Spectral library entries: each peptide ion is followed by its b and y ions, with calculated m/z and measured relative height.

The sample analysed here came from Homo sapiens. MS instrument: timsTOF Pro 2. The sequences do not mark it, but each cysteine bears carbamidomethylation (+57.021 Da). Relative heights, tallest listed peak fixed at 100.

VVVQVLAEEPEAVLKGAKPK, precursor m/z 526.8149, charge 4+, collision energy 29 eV
372.261;19 (y3)
426.271;19 (b4)
443.298;23 (y4)
500.319;45 (y5)
525.340;68 (b5)
569.353;100 (y11^2)
628.414;40 (y6)
633.874;79 (y12^2)
698.396;23 (y13^2)
733.914;64 (y14^2)
741.498;53 (y7)
911.604;40 (y9)
1040.646;21 (y10)
1137.699;26 (y11)

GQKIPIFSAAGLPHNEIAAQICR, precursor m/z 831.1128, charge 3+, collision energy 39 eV
335.150;9 (y2)
427.266;100 (b4)
576.292;10 (y4)
654.828;29 (y11^2)
718.366;25 (y6)
739.880;36 (y13^2)
984.510;36 (y18^2)
1033.036;42 (y19^2)
1089.578;11 (y20^2)
1308.648;43 (y11)
1417.795;11 (b14)
1421.732;36 (y12)
1478.753;51 (y13)
1549.790;22 (y14)

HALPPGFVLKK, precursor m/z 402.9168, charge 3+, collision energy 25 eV
209.103;65 (b2)
275.208;53 (y2)
322.187;100 (b3)
388.292;97 (y3)
419.240;94 (b4)
443.281;46 (y8^2)
487.360;39 (y4)
573.314;55 (b6)
691.450;55 (y6)
788.503;11 (y7)

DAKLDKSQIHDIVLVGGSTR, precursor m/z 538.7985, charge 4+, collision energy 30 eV
363.199;20 (y3)
420.220;75 (y4)
428.250;9 (b4)
477.242;100 (y5)
543.277;11 (b5)
568.807;44 (b10^2)
576.310;57 (y6)
577.320;63 (y11^2)
626.320;60 (b11^2)
682.862;38 (b12^2)
689.394;62 (y7)
732.396;56 (b13^2)
788.462;39 (y8)
805.455;20 (y15^2)
999.547;9 (b9)

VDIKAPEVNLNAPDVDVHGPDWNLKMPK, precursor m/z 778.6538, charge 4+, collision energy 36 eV
215.103;66 (b2)
244.166;81 (y2)
328.187;26 (b3)
375.206;19 (y3)
377.211;54 (b7^2)
456.282;28 (b4)
458.757;18 (y7^2)
483.766;52 (b9^2)
503.301;19 (y4)
527.319;34 (b5)
540.308;100 (b10^2)
564.797;51 (y9^2)
597.330;55 (b11^2)
616.385;8 (y5)
624.372;25 (b6)
632.848;8 (b12^2)
661.837;8 (y11^2)
711.372;73 (y12^2)
730.428;31 (y6)
738.888;32 (b14^2)
753.414;45 (b7)
818.419;63 (y14^2)
852.483;47 (b8)
875.933;8 (y15^2)
895.470;8 (b17^2)
916.507;37 (y7)
924.459;35 (y16^2)
959.978;38 (y17^2)
966.525;47 (b9)
1016.999;8 (y18^2)
1031.534;49 (y8)
1073.541;28 (y19^2)
1079.609;35 (b10)
1130.563;8 (y20^2)
1185.609;40 (y10)
1244.618;24 (y22^2)
1264.690;8 (b12)
1322.667;17 (y11)

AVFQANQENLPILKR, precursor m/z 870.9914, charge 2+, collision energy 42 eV
303.214;72 (y2)
318.181;79 (b3)
416.298;34 (y3)
446.240;84 (b4)
517.277;50 (b5)
626.435;82 (y5)
631.320;16 (b6)
739.519;41 (y6)
759.378;32 (b7)
853.562;63 (y7)
888.421;37 (b8)
982.604;81 (y8)
1002.464;16 (b9)
1110.663;15 (y9)
1115.548;54 (b10)
1224.706;19 (y10)
1295.743;100 (y11)
1423.802;34 (y12)

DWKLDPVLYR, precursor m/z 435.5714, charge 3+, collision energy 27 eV
302.114;27 (b2)
329.663;100 (b5^2)
338.182;12 (y2)
451.266;62 (y3)
502.300;29 (y8^2)
543.293;70 (b4)
550.335;21 (y4)
647.388;12 (y5)
658.320;98 (b5)
755.372;30 (b6)
875.499;15 (y7)

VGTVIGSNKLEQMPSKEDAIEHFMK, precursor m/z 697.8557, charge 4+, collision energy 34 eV
258.145;40 (b3)
278.153;19 (y2)
281.644;24 (y4^2)
357.213;45 (b4)
425.222;100 (y3)
438.226;17 (y7^2)
470.297;70 (b5)
495.739;44 (y8^2)
527.319;9 (b6)
560.261;50 (y9^2)
562.281;27 (y4)
613.841;15 (b12^2)
624.308;39 (y10^2)
667.824;22 (y11^2)
691.323;47 (y5)
716.350;43 (y12^2)
728.394;17 (b8)
781.871;16 (y13^2)
804.407;24 (y6)
845.900;20 (y14^2)
875.444;48 (y7)
910.421;55 (y15^2)
957.485;42 (b18^2)
966.963;8 (y16^2)
990.471;28 (y8)
1031.011;56 (y17^2)
1088.032;50 (y18^2)
1098.615;17 (b11)
1119.514;38 (y9)
1160.059;45 (y20^2)
1216.601;15 (y21^2)
1247.609;17 (y10)
1334.641;17 (y11)
1431.694;8 (y12)

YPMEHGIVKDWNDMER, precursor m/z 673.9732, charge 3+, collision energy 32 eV
261.123;57 (b2)
358.147;75 (b6^2)
425.679;78 (y6^2)
435.202;76 (y3)
464.223;31 (b8^2)
521.206;13 (b4)
547.240;88 (y8^2)
550.229;52 (y4)
585.784;61 (b10^2)
658.265;42 (b5)
664.272;46 (y5)
678.824;100 (b11^2)
681.827;92 (y11^2)
715.287;46 (b6)
735.845;28 (b12^2)
750.357;49 (y12^2)
793.359;71 (b13^2)
828.371;25 (b7)
850.351;13 (y6)
880.398;35 (y14^2)
927.439;63 (b8)
928.925;39 (y15^2)
965.378;64 (y7)
1093.473;36 (y8)
1192.542;39 (y9)
1362.647;35 (y11)